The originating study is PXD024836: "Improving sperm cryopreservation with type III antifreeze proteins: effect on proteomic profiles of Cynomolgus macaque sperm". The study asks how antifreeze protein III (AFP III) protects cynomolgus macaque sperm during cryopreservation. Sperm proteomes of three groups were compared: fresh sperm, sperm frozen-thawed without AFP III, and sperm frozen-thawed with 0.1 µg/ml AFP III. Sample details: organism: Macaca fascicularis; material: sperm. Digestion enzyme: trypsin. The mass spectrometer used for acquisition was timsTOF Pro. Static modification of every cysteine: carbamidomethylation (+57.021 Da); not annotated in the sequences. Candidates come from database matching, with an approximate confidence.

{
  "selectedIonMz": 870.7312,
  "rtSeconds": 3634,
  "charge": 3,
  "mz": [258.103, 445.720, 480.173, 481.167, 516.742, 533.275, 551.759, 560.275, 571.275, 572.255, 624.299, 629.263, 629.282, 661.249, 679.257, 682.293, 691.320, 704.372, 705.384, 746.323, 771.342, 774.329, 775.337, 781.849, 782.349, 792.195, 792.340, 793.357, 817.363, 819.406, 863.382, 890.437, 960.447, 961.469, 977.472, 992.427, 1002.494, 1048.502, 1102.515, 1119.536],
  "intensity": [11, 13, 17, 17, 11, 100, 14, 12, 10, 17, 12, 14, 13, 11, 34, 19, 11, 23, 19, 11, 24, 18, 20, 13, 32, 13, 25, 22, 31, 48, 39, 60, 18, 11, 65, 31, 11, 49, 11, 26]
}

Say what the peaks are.
533.28 is y4, 704.37 is y5, 819.41 is y6, 890.44 is y7, 445.72 is y7 2+, 977.47 is y8, 1048.50 is y9, 1119.54 is y10, 560.28 is y10 2+, 624.30 is y11 2+, 480.17 is b4, 679.26 is b7, 792.34 is b8, 863.38 is b9, 992.43 is b10, 960.45 is y8-NH3, 1102.52 is y10-NH3, 551.76 is y10-NH3 2+, 661.25 is b7-H2O, 774.33 is b8-H2O, 258.10 is int(EQ)

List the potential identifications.
1. YSNDGAALAELEEQAASADK(carb)PNFR (probable)